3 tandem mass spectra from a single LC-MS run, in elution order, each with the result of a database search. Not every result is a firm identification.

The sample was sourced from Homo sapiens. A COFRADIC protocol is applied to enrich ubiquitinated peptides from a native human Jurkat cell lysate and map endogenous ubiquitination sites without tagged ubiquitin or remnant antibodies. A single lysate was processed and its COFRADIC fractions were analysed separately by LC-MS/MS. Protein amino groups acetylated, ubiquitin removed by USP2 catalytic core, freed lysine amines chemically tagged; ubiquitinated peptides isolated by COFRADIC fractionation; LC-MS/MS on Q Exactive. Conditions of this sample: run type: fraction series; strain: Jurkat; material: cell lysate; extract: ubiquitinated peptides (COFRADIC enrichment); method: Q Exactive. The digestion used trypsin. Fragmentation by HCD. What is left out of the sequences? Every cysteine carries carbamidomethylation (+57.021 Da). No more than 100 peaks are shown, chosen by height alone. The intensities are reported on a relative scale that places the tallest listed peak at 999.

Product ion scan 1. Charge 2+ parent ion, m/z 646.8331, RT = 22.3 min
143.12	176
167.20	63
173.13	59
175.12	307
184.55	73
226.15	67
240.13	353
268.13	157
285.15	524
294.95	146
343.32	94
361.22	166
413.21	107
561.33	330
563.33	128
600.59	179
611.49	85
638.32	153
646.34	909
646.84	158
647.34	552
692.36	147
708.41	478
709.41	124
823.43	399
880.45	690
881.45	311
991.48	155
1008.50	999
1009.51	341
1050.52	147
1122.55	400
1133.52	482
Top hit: [Acetyl]-KNQGDFSLSVR
ID confidence: almost certain, 99%
Alternatives: none close
Calculated monoisotopic mass: 1291.6521 Da
Mass error: -0.3 ppm
Bonds covered: 8 of 10
Species: Homo sapiens
Ion assignments: 143.12 -> a1; 175.12 -> y1; 268.13 -> b2-NH3; 285.15 -> b2; 361.22 -> y3; 413.21 -> b3; 561.33 -> y5; 638.32 -> parent-NH3²⁺; 708.41 -> y6; 709.41 -> y6 iso1; 823.43 -> y7; 880.45 -> y8; 881.45 -> y8 iso1; 991.48 -> y9-NH3; 1008.50 -> y9; 1009.51 -> y9 iso1; 1122.55 -> y10

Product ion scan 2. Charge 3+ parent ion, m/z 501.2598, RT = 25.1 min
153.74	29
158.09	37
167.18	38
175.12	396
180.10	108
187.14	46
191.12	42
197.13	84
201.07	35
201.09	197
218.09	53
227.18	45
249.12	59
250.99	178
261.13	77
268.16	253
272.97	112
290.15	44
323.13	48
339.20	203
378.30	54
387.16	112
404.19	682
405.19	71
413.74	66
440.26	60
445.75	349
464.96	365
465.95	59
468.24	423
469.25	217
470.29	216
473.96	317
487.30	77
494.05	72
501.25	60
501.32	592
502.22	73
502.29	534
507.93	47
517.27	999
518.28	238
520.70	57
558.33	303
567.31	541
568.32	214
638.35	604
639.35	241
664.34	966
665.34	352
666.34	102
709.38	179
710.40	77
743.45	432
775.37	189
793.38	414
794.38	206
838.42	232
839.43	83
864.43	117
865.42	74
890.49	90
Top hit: [Acetyl]-PKAEVAAEFLNDR
ID confidence: almost certain, 99%
Alternatives: none close
Calculated monoisotopic mass: 1500.7573 Da
Mass error: +0.2 ppm
Bonds covered: 11 of 12
Species: Homo sapiens
Ion assignments: 158.09 -> y1-NH3; 175.12 -> y1; 201.09 -> int AE; 268.16 -> b2; 290.15 -> y2; 339.20 -> b3; 387.16 -> y3-NH3; 404.19 -> y3; 405.19 -> y3 iso1; 468.24 -> b4; 469.25 -> b4 iso1; 517.27 -> y4; 518.28 -> y4 iso1; 567.31 -> b5; 568.32 -> b5 iso1; 638.35 -> b6; 639.35 -> b6 iso1; 664.34 -> y5; 665.34 -> y5 iso1; 666.34 -> y5 iso2; 709.38 -> b7; 775.37 -> y6-H2O; 793.38 -> y6; 794.38 -> y6 iso1; 838.42 -> b8; 839.43 -> b8 iso1; 864.43 -> y7

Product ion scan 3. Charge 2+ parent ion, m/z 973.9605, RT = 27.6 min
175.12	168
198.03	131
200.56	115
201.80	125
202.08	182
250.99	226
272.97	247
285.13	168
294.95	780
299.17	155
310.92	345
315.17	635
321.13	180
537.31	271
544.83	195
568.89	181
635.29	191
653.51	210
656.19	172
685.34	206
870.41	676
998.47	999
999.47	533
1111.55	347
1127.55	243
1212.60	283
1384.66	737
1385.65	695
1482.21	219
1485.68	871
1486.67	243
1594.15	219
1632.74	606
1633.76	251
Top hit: NSLFTGDTLGAGQFSFQ[Deamidated]R
ID confidence: more likely than not, 80%
Alternatives: NSLFTGDTLGAGQ[Deamidated]FSFQR - less likely, 10%
The site of the modification is ambiguous.
Species: Homo sapiens
Ion assignments (top candidate): 175.12 -> y1; 202.08 -> b2; 299.17 -> int LGAG; 315.17 -> b3; 685.34 -> y5; 870.41 -> y7; 998.47 -> y9; 999.47 -> y9 iso1; 1111.55 -> y10; 1212.60 -> y11; 1384.66 -> y13; 1385.65 -> y13 iso1; 1485.68 -> y14; 1632.74 -> y15